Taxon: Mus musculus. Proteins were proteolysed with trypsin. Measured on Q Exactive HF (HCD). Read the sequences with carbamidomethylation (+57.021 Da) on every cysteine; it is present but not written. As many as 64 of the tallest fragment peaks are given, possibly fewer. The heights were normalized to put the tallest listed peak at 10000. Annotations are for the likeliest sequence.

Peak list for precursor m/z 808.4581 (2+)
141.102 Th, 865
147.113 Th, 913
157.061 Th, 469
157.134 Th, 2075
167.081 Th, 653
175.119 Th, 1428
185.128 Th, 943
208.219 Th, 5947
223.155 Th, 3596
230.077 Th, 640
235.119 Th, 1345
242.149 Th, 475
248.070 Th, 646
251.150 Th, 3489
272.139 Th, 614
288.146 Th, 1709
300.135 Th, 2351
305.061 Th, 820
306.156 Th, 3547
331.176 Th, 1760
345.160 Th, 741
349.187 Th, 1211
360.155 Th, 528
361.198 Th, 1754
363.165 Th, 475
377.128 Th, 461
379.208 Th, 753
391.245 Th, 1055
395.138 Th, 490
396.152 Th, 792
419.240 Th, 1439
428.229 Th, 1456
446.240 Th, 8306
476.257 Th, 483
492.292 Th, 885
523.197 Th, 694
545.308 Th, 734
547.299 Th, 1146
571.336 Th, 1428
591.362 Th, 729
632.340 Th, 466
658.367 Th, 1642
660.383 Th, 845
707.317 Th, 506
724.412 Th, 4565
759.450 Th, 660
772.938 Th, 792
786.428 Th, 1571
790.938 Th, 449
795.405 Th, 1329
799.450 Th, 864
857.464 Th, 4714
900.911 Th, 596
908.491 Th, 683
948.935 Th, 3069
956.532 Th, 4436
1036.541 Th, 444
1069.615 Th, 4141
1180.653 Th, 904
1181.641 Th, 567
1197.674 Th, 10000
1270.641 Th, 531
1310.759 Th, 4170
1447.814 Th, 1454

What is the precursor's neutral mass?
First m/z − 1.00728, then × 2: 1614.902 Da.

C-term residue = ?
Arginine, written R.

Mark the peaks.
175.119 = y1 +R | 571.336 = y4 +PWL | 658.367 = y5 +S | 786.428 = y6 +Q | 857.464 = y7 +A | 956.532 = y8 +V | 1069.615 = y9 +L | 1197.674 = y10 +Q | 1310.759 = y11 +I | 1447.814 = y12 +H | 724.412 = y12²⁺ | 772.938 = y13²⁺ +P | 306.156 = b3 +APH | 419.240 = b4 +I | 547.299 = b5 +Q | 660.383 = b6 +L | 759.450 = b7 +V | 1180.653 = y10-NH3 | 288.146 = b3-H2O | 141.102 = a2 | 391.245 = a4 | 799.450 = parent-H2O²⁺ | 223.155 = HI-CO internal | 235.119 = PH internal | 242.149 = IQ internal | 251.150 = HI internal | 379.208 = HIQ internal | 492.292 = HIQL internal

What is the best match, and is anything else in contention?
APHIQLVAQSPWLR (very strong)

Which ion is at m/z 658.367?
m/z 658.367: y5, the last 5 residues (SPWLR), charge 1+.

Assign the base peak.
The ion y10 gives the peak at m/z 1197.674; it corresponds to the last 10 residues (QLVAQSPWLR), charge 1+.

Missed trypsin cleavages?
No missed cleavages.